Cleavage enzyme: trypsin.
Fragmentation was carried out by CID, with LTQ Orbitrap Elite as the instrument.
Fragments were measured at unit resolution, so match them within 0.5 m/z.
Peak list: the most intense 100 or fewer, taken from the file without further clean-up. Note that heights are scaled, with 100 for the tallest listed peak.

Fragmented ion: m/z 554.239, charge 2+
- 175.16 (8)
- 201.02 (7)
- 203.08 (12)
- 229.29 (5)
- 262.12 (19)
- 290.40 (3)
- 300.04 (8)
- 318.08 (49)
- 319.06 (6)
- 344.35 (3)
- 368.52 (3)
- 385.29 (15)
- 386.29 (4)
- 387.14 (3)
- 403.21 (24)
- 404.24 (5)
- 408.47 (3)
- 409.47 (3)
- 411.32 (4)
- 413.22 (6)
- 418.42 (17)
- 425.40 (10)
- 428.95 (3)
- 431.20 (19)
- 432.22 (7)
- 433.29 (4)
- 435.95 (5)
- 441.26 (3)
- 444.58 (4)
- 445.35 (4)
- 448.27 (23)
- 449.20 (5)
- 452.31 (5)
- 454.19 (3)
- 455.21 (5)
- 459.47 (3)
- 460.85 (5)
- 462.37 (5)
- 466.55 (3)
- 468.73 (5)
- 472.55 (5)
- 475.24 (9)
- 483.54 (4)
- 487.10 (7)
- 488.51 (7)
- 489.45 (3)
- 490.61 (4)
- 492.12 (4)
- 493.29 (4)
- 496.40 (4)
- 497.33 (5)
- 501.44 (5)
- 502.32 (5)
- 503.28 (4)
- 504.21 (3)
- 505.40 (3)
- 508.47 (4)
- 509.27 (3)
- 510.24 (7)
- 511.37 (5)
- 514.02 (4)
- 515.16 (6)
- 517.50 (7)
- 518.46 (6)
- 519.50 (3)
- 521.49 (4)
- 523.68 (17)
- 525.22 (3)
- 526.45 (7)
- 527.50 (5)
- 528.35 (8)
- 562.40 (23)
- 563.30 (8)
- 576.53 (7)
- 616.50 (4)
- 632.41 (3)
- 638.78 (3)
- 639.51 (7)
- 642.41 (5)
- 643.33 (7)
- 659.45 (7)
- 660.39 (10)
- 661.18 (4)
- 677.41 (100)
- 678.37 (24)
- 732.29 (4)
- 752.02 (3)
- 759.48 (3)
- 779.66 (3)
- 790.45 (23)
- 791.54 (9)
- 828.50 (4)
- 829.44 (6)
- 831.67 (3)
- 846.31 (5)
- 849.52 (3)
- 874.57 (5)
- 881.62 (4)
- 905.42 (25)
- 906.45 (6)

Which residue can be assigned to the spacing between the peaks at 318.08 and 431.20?
For a gap of 113.12, the match is leucine or isoleucine (L/I), with residue mass 113.08.

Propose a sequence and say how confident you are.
{"SDDIDNWSR": "99%"}

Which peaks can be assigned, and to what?
b2 203.08
y2 262.12
b3-H2O 300.04
b3 318.08
a4 403.21
b4-H2O 413.22
b4 431.20
b4 M+1 432.22
y3 448.27
y3 M+1 449.20
y4 562.40
y4 M+1 563.30
b6 or y5-NH3 660.39
y5 677.41
y5 M+1 678.37
y6 790.45
y6 M+1 791.54
b7 846.31
y7 905.42
y7 M+1 906.45

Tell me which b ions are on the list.
b2, b3, b4 and b7.

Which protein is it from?
Eukaryotic translation initiation factor 4B1 (EIF4B, Q9AUJ7, Triticum aestivum), residues 182 to 190; it is shared, with other genes numbering 3.